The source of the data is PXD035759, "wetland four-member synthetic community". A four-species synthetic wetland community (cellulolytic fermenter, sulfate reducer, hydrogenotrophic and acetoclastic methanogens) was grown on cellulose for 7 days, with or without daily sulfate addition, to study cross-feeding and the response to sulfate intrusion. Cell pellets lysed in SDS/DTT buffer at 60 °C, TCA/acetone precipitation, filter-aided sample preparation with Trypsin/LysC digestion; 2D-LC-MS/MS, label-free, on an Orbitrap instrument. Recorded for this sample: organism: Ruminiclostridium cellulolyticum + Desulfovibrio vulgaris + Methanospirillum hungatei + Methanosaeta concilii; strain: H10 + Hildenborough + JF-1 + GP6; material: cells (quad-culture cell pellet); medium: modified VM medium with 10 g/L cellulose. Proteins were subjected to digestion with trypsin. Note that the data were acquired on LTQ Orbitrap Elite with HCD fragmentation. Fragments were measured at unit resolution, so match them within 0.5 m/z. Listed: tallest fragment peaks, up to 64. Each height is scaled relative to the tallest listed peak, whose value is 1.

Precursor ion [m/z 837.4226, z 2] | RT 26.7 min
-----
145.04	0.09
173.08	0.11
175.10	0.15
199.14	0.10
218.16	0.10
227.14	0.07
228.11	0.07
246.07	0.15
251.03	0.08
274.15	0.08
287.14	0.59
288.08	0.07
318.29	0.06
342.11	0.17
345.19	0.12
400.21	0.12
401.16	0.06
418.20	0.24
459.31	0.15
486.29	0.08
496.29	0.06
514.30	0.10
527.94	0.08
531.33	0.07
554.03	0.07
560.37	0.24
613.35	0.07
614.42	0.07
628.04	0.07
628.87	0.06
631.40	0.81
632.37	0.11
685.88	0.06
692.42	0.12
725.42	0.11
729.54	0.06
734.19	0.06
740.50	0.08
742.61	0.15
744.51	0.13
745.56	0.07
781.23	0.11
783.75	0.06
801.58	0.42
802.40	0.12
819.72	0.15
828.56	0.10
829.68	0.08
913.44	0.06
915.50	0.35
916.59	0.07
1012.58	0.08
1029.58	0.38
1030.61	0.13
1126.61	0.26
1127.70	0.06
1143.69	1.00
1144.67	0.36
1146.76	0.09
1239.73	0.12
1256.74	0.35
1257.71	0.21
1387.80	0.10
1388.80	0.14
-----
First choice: TANMLNNNGIATNAVR (0.99)
Mods: none
Molecular formula: C67H116N24O24S
Bonds covered: 14 of 15
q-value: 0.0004
Measured neutral mass: 1672.831 Da
Matched peaks:
-----
145.04	0.09 "a2"
173.08	0.11 "b2"
175.10	0.15 "y1"
199.14	0.10 "?"
218.16	0.10 "?"
227.14	0.07 "?"
228.11	0.07 "?"
246.07	0.15 "?"
251.03	0.08 "?"
274.15	0.08 "y2"
287.14	0.59 "b3"
288.08	0.07 "?"
318.29	0.06 "?"
342.11	0.17 "?"
345.19	0.12 "y3"
400.21	0.12 "b4-H2O"
401.16	0.06 "?"
418.20	0.24 "b4"
459.31	0.15 "y4"
486.29	0.08 "?"
496.29	0.06 "?"
514.30	0.10 "b5-NH3"
527.94	0.08 "?"
531.33	0.07 "b5"
554.03	0.07 "?"
560.37	0.24 "y5"
613.35	0.07 "y6-H2O"
614.42	0.07 "?"
628.04	0.07 "?"
628.87	0.06 "?"
631.40	0.81 "y6"
632.37	0.11 "y6 iso1"
685.88	0.06 "?"
692.42	0.12 "?"
725.42	0.11 "?"
729.54	0.06 "?"
734.19	0.06 "?"
740.50	0.08 "?"
742.61	0.15 "y14-H2O++"
744.51	0.13 "y7"
745.56	0.07 "y7 iso1"
781.23	0.11 "?"
783.75	0.06 "?"
801.58	0.42 "y8"
802.40	0.12 "y8 iso1"
819.72	0.15 "?"
828.56	0.10 "precursor-H2O++"
829.68	0.08 "?"
913.44	0.06 "b9-NH3"
915.50	0.35 "y9"
916.59	0.07 "y9 iso1"
1012.58	0.08 "y10-NH3"
1029.58	0.38 "y10"
1030.61	0.13 "y10 iso1"
1126.61	0.26 "y11-NH3"
1127.70	0.06 "y11-NH3 iso1"
1143.69	1.00 "y11"
1144.67	0.36 "y11 iso1"
1146.76	0.09 "?"
1239.73	0.12 "y12-NH3"
1256.74	0.35 "y12"
1257.71	0.21 "y12 iso1"
1387.80	0.10 "y13"
1388.80	0.14 "?"
-----